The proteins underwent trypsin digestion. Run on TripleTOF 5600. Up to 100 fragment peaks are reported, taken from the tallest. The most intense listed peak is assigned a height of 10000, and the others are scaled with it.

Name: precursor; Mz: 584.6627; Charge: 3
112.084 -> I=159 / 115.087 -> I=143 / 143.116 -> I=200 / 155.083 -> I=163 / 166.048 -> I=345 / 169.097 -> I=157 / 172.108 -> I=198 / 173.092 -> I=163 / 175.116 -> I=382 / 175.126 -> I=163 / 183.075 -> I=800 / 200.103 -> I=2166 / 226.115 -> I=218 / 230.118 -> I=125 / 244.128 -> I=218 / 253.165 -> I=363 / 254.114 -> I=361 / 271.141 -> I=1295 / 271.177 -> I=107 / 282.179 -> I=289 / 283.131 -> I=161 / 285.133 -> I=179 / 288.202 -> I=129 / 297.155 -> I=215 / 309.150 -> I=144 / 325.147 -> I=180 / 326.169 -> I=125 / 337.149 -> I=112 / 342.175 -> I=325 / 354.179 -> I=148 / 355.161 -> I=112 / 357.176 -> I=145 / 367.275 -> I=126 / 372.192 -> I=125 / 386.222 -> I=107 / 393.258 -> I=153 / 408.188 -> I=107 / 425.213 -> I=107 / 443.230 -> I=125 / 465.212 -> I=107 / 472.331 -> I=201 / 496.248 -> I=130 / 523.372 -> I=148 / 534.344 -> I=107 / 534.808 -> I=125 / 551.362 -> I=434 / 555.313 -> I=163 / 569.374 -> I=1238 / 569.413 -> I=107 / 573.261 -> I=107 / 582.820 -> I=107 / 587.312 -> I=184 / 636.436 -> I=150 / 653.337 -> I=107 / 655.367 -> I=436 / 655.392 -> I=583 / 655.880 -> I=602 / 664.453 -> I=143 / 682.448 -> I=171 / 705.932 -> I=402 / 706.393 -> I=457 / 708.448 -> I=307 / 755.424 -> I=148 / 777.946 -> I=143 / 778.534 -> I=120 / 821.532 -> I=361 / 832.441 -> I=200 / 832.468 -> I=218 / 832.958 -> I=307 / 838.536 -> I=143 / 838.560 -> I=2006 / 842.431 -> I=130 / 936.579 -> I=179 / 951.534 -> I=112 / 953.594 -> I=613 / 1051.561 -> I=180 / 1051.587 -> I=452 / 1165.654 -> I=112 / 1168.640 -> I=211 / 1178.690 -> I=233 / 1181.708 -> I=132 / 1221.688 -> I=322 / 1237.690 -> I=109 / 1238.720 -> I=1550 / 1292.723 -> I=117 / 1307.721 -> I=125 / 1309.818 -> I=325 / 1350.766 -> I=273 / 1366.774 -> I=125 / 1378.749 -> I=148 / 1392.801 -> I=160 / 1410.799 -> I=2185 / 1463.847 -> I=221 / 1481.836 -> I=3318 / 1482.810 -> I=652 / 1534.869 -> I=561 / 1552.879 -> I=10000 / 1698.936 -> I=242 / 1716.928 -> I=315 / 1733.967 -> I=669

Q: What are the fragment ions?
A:
| m/z | ion |
|---|---|
| 175.116 | y1 |
| 288.202 | y2 |
| 472.331 | y4 |
| 569.374 | y5 |
| 838.560 | y7 |
| 953.594 | y8 |
| 534.808 | y9++ |
| 1181.708 | y10 |
| 1238.720 | y11 |
| 655.392 | y12++ |
| 1410.799 | y13 |
| 1481.836 | y14 |
| 1552.879 | y15 |
| 200.103 | b2 |
| 271.141 | b3 |
| 342.175 | b4 |
| 443.230 | b5 |
| 271.177 | y2-NH3 |
| 708.448 | y6-NH3 |
| 821.532 | y7-NH3 |
| 936.579 | y8-NH3 |
| 1051.587 | y9-NH3 |
| 1221.688 | y11-NH3 |
| 1292.723 | y12-NH3 |
| 1392.801 | y13-H2O |
| 1463.847 | y14-H2O |
| 1534.869 | y15-H2O |
| 832.468 | y16-NH3++ |
| 183.075 | b2-NH3 |
| 254.114 | b3-NH3 |
| 325.147 | b4-NH3 |
| 425.213 | b5-H2O |
| 496.248 | b6-H2O |
| 172.108 | a2 |
| 155.083 | internal AT-H2O |
| 169.097 | internal PA |
| 173.092 | internal AT |
| 226.115 | internal AAT-H2O |
| 244.128 | internal AAT |
| 282.179 | internal PAL |
| 357.176 | internal AGID |
| 372.192 | internal QAAT |
| 112.084 | imm R-NH3 |
| 832.958 | y16-NH3++ 13C |

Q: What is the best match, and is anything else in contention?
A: AQAATAGIDDLRPALIR (confident)

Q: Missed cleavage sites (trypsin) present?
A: Missed sites: 0.

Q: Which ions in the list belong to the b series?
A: b2, b3, b4 and b5.